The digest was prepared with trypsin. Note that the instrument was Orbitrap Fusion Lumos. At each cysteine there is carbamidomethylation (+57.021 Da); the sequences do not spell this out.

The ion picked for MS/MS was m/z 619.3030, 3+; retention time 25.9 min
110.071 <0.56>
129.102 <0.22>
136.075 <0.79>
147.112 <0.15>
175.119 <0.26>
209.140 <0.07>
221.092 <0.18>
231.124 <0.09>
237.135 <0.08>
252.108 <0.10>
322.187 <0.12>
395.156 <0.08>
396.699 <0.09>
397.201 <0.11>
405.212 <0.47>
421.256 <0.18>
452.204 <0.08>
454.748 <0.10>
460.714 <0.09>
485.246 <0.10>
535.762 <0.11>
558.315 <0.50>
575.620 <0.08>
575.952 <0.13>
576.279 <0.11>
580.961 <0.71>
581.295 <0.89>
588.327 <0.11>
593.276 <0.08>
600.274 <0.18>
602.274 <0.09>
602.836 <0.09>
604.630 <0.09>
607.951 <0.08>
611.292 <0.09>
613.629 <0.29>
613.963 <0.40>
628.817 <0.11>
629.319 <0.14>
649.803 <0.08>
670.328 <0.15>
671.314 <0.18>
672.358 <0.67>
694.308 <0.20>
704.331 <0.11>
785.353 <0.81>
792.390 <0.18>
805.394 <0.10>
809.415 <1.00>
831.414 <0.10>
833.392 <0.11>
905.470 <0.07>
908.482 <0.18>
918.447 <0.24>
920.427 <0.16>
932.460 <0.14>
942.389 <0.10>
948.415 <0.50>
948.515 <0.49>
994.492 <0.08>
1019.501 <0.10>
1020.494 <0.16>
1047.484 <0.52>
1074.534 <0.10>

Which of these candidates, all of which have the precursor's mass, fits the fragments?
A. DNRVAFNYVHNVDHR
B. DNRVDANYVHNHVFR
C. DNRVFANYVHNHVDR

Candidate B. Matching b and y ions: 2 for A, 17 for B and 2 for C.

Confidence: high
Interpreted peaks: 110.07 imm H, 136.08 imm Y, 175.12 y1, 209.14 internal VH-CO, 237.14 internal VH, 252.11 internal HN, 322.19 y2, 396.70 y6-NH3++, 405.21 y6++, 421.26 y3, 454.75 y7++, 485.25 b4, 558.32 y4, 580.96 y14+++, 581.30 y14+++ 13C, 600.27 b5, 613.63 parent-NH3+++, 613.96 parent-NH3+++ 13C, 628.82 y10++, 629.32 y10++ 13C, 649.80 b11++, 671.31 b6, 672.36 y5, 785.35 b7, 792.39 y6-NH3, 805.39 y13-NH3++, 809.42 y6, 908.48 y7, 920.43 a8, 948.42 b8, 1047.48 b9